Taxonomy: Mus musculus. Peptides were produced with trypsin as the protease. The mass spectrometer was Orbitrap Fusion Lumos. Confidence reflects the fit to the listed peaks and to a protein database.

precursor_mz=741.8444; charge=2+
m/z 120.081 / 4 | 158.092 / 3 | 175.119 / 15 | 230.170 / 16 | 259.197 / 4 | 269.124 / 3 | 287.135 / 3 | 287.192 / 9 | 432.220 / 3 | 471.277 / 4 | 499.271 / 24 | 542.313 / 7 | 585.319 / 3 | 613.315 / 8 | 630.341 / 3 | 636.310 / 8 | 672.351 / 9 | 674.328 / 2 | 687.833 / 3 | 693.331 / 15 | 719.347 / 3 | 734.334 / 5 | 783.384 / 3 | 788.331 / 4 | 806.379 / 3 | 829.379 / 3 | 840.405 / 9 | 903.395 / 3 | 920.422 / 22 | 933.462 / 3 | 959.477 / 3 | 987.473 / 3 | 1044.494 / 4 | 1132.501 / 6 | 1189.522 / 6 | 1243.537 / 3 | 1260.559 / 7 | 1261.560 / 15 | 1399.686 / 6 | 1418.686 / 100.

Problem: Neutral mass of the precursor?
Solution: 1481.674 Da, from (m/z − 1.00728) × 2.

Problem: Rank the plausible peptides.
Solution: [TMT6plex]-GPDNSM[Oxidation]GFGAER
Chance of being right: 99%
Competing matches: nothing close

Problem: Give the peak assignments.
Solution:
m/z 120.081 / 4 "Imm-F" | 158.092 / 3 "y1-NH3" | 175.119 / 15 "y1" | 230.170 / 16 "tag ion" | 259.197 / 4 "a1" | 269.124 / 3 "n/a" | 287.135 / 3 "y2-NH3" | 287.192 / 9 "b1" | 432.220 / 3 "y4" | 471.277 / 4 "a3" | 499.271 / 24 "b3" | 542.313 / 7 "n/a" | 585.319 / 3 "a4" | 613.315 / 8 "b4" | 630.341 / 3 "n/a" | 636.310 / 8 "y6" | 672.351 / 9 "n/a" | 674.328 / 2 "n/a" | 687.833 / 3 "n/a" | 693.331 / 15 "n/a" | 719.347 / 3 "y7-CH4SO" | 734.334 / 5 "n/a" | 783.384 / 3 "b6-CH4SO" | 788.331 / 4 "n/a" | 806.379 / 3 "y8-CH4SO" | 829.379 / 3 "b6-H2O" | 840.405 / 9 "b7-CH4SO" | 903.395 / 3 "n/a" | 920.422 / 22 "y9-CH4SO" | 933.462 / 3 "n/a" | 959.477 / 3 "n/a" | 987.473 / 3 "b8-CH4SO" | 1044.494 / 4 "b9-CH4SO" | 1132.501 / 6 "y11-CH4SO" | 1189.522 / 6 "n/a" | 1243.537 / 3 "n/a" | 1260.559 / 7 "n/a" | 1261.560 / 15 "n/a" | 1399.686 / 6 "n/a" | 1418.686 / 100 "n/a".

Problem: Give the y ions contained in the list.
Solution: y1, y4 and y6.

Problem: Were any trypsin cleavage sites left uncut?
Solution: Zero.

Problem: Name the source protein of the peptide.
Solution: Cold shock domain-containing protein E1 (Csde1, Q91W50), residues 778 to 789.